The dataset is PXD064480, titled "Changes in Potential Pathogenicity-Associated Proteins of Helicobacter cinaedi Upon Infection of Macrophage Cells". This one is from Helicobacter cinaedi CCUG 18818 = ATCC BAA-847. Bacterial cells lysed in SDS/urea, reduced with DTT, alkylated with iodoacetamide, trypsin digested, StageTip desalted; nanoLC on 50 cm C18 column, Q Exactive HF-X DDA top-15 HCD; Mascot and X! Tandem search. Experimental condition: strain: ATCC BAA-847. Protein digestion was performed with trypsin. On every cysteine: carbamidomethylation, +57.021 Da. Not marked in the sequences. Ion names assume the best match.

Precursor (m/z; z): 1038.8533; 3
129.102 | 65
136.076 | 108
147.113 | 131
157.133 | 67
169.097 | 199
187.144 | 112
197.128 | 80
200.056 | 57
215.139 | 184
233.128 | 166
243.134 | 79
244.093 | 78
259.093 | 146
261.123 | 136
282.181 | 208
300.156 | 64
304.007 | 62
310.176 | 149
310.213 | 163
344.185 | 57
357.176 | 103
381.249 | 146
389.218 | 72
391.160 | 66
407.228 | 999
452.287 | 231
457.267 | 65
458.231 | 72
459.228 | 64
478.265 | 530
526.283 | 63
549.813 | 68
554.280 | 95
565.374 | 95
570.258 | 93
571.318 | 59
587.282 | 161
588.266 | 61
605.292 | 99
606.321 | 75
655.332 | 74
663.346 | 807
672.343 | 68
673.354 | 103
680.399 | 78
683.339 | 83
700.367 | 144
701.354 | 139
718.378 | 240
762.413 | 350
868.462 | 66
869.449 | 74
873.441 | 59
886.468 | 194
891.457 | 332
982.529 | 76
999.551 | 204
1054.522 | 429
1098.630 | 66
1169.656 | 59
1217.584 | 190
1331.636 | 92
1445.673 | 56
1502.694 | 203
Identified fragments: 147.113 is y1+ +K | 310.176 is y2+ +Y | 407.228 is y3+ +P | 478.265 is y4+ +A | 606.321 is y5+ +Q | 663.346 is y6+ +G | 762.413 is y7+ +V | 891.457 is y8+ +E | 1054.522 is y9+ +Y | 1217.584 is y10+ +Y | 1331.636 is y11+ +N | 1445.673 is y12+ +N | 1502.694 is y13+ +G | 215.139 is b2+ +LT | 457.267 is b4+ +IE | 718.378 is b6+ +NF | 886.468 is b8+ +PA | 999.551 is b9+ +I | 1098.630 is b10+ +V | 1169.656 is b11+ +A | 129.102 is y1-H2O+ | 389.218 is y3-H2O+ | 873.441 is y8-H2O+ | 197.128 is b2-H2O+ | 310.213 is b3-H2O+ | 554.280 is b5-NH3+ | 700.367 is b6-H2O+ | 701.354 is b6-NH3+ | 868.462 is b8-H2O+ | 869.449 is b8-NH3+ | 982.529 is b9-NH3+ | 187.144 is a2+ | 169.097 is internal PA | 233.128 is internal PY-CO | 243.134 is internal IE | 244.093 is internal EN | 261.123 is internal PY | 282.181 is internal PAI | 300.156 is internal AID | 357.176 is internal IEN | 381.249 is internal PAIV | 391.160 is internal ENF | 452.287 is internal PAIVA | 565.374 is internal PAIVAI | 136.076 is imm. Y
Best hit: LTIENFPAIVAIDSQGNNYYEVGQAPYK
Confidence in the match: almost certain, 99%
Modifications: none; Chemical formula: C142H212N34O45; Explained intensity: 84%; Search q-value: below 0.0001; From protein: Fumarate hydratase (HCBAA847_0870, A0AAI8MM29); Protein positions: 156-183; Protein's organism: Helicobacter cinaedi; Order taken from the database: L1-T2, I3-E4, N5-F6, P7-A8, I12-Q15